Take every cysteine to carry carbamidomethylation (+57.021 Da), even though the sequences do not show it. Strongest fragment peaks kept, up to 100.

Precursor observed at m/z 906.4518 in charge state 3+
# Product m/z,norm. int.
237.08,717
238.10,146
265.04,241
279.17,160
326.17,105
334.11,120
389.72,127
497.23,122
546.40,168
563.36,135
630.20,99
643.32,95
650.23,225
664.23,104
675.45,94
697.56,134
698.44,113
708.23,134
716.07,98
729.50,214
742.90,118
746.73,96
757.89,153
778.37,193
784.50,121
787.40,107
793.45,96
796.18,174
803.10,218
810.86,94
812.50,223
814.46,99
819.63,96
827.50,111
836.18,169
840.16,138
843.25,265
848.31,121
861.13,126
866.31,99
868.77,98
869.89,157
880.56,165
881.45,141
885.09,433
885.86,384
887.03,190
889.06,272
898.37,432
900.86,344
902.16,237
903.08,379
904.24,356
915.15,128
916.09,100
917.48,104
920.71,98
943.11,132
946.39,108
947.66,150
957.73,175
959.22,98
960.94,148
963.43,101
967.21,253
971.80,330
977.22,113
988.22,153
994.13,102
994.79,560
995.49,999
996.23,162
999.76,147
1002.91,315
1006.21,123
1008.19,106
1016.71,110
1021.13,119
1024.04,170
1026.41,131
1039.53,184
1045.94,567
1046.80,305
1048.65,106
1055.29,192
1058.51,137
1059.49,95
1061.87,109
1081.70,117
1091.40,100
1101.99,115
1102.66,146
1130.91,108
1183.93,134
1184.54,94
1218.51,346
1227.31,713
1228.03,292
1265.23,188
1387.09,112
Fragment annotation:
237.08: a(2)
265.04: b(2)
334.11: b(3)-H2O
497.23: b(4)-H2O
563.36: y(4)
650.23: y(5)
675.45: y(11)(2+)
778.37: y(6)
889.06: y(14)(2+)
946.39: y(15)(2+)
995.49: y(16)(2+)
1045.94: y(17)(2+)
1091.40: y(9)
1101.99: y(18)(2+)
1227.31: y(20)(2+)
ID: TYSYLTPDLWKEEALEKSPYQR
How sure: 99%
Calculated monoisotopic mass: 2716.3384 Da; Precursor error: -1.8 ppm; Explained intensity: 25%; Backbone bonds with an ion: 11 of 21; Protein match: Small ribosomal subunit protein uS5 (rps-2, P51403); Position in protein: 243-264; Taxon: Caenorhabditis elegans; Neutral mass: 2716.334 Da; Stretches of unproven order: T1-Y2, S3-Y4, L9-K11, A14-E16, P19-R22

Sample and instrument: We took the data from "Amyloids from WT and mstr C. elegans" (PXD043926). Sampled organism(s): Caenorhabditis elegans. The sample: strain: N2; genotype: wild type; material: whole worms; time: young adult; extract: amyloid enrichment (water-recovered, NaCl-precipitated insoluble fraction). Protein cleavage by trypsin. Instrument: Orbitrap Fusion Lumos; fragmentation: HCD. The fragment scans are low resolution (about ±0.5 m/z).